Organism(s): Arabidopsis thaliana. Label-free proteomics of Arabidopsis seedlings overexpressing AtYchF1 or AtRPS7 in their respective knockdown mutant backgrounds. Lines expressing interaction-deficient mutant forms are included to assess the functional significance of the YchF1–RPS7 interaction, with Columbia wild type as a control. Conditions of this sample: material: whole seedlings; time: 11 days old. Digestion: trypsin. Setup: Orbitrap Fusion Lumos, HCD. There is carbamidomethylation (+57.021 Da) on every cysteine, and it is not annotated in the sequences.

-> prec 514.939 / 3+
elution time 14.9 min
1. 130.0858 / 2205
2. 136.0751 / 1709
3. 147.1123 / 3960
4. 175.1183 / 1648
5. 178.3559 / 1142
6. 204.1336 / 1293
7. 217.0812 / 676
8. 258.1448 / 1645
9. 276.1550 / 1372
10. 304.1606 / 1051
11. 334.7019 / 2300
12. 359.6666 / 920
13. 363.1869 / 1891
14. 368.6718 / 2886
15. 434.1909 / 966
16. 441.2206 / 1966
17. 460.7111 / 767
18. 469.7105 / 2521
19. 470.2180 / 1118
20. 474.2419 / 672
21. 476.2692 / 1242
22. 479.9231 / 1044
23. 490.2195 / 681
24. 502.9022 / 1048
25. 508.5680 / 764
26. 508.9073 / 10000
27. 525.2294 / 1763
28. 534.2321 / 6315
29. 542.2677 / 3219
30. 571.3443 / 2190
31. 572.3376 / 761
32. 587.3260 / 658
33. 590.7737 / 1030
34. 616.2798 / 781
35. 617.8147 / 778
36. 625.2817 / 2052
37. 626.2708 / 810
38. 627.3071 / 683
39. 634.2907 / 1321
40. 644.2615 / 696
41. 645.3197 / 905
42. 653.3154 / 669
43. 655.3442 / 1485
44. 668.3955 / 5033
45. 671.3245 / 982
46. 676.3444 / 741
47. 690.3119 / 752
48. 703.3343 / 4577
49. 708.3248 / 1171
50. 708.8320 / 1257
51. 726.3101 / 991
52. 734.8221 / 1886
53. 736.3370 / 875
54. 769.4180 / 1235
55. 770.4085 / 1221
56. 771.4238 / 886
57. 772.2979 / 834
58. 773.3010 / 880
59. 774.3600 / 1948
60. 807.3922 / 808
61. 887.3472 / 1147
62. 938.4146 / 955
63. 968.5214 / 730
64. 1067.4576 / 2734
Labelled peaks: y1 +K at 147.1123; y2 +E at 276.1550; y5 +PVV at 571.3443; y6 +P at 668.3955; y6²⁺ at 334.7019; b7 at 645.3197; b8 +E at 774.3600; y1-NH3 at 130.0858; y2-H2O at 258.1448; b7-H2O at 627.3071
Best candidate: KVESGGSETPPVVEK 0.90
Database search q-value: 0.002
Residues whose order the peaks leave open: K1-S7, P11-V13